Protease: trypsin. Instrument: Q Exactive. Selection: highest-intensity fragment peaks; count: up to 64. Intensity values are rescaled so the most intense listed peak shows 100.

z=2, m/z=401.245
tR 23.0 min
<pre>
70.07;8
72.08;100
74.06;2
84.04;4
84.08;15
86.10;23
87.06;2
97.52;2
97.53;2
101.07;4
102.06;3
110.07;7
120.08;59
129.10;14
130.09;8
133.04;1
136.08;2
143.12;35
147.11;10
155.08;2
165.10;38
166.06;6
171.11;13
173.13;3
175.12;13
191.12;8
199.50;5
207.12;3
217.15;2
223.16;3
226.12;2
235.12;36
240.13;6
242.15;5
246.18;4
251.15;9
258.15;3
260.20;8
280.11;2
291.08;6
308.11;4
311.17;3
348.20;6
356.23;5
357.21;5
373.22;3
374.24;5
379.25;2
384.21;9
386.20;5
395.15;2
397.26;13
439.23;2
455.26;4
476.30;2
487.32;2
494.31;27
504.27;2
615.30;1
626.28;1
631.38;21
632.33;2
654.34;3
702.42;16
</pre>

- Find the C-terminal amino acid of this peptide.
  The residue is lysine (K).

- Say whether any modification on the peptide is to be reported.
  No, there is none to report.

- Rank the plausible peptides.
  VAGSIQVK
Conf.: 98%

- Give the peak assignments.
  147.11: y1 +K
246.18: y2 +V
374.24: y3 +Q
487.32: y4 +I
631.38: y6 +GS
702.42: y7 +A
171.11: b2 +VA
129.10: y1-18
130.09: y1-17
356.23: y3-18
357.21: y3-17
143.12: a2
240.13: internal-GSI-18
258.15: internal-GSI
386.20: internal-GSIQ
72.08: V immonium
84.04: Q-17 immonium
84.08: K-17 immonium
86.10: L/I immonium
101.07: Q immonium

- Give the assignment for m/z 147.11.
  At m/z 147.11 the ion is y1, which denotes the last residue (K), charge 1+.

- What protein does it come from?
  DUF342 domain-containing protein (FUT82_06145, A0A0B7GQR1, Treponema phagedenis), residues 490 to 497.

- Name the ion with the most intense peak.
  The m/z 72.08 peak is V immonium, meaning the immonium ion of valine.